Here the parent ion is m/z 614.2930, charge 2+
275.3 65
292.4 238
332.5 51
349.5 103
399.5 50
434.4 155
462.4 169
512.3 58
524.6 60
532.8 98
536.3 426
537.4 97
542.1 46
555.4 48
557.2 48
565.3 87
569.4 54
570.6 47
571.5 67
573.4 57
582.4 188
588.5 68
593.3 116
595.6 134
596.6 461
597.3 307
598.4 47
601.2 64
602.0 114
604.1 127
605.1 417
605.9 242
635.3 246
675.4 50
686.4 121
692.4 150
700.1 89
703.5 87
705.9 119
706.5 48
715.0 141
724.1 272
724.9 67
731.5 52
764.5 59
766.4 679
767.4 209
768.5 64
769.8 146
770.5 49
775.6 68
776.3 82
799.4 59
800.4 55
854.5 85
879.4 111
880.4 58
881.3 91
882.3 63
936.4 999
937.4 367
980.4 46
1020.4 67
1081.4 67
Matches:
* YQGIMVGM[Oxidation]GQK (prob. 0.90)
Monoisotopic mass: 1226.5788 Da
Intensity explained: 48%
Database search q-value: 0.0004
Protein: Actin (BEMITA_LOCUS4524, A0A9P0A6I0)
Position in protein: 41-51
Species: Bemisia tabaci
Precursor neutral mass: 1226.571 Da
Ions assigned: y2 at 275.3 | y5 at 536.3 | y6 at 635.3 | y7 at 766.4 | y9 at 936.4 | y10^2 at 532.8 | b4 at 462.4 | b5 at 593.3 | b6 at 692.4 | b10 at 1081.4 | b6-NH3 at 675.4 | b7-H2O at 731.5 | a5 at 565.3 | y8 or b8-NH3 at 879.4 | precursor-H2O^2 at 605.1 | y5 isotope at 537.4 | y7 isotope at 767.4 | y9 isotope at 937.4

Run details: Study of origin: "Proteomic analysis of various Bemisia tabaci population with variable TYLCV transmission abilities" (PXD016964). Organism: Bemisia tabaci. Recorded for this sample: material: whole adult insects; medium: cotton seedlings. Protease: trypsin. Acquisition was done on LTQ Orbitrap Velos. Fragment m/z values are accurate only to about 0.5.